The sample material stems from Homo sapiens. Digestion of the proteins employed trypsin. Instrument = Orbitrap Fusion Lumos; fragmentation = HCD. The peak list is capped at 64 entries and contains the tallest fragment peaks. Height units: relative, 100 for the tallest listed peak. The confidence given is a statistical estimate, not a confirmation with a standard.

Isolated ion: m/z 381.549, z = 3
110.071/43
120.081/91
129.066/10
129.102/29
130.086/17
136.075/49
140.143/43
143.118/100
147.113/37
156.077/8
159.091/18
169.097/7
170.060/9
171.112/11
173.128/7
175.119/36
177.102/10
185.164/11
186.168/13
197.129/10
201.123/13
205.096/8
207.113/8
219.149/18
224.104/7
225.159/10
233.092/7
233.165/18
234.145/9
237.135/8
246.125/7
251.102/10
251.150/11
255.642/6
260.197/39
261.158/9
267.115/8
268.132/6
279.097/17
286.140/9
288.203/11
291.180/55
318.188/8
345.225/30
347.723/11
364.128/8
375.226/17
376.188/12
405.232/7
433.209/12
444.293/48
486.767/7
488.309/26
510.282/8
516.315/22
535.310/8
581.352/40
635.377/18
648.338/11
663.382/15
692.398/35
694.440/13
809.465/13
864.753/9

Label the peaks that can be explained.
175.119 [y_1 +R] | 288.203 [y_2 +L] | 345.225 [y_3 +G] | 444.293 [y_4 +V] | 581.352 [y_5 +H] | 291.180 [y_5 2+] | 694.440 [y_6 +I] | 347.723 [y_6 2+] | 809.465 [y_7 +D] | 405.232 [y_7 2+] | 486.767 [y_8 2+ +Y] | 171.112 [b_2 +GI] | 143.118 [a_2] | 110.071 [H immonium] | 136.075 [Y immonium]

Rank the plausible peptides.
GIYDIHVGLR (confidence 99%)

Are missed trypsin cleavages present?
None present.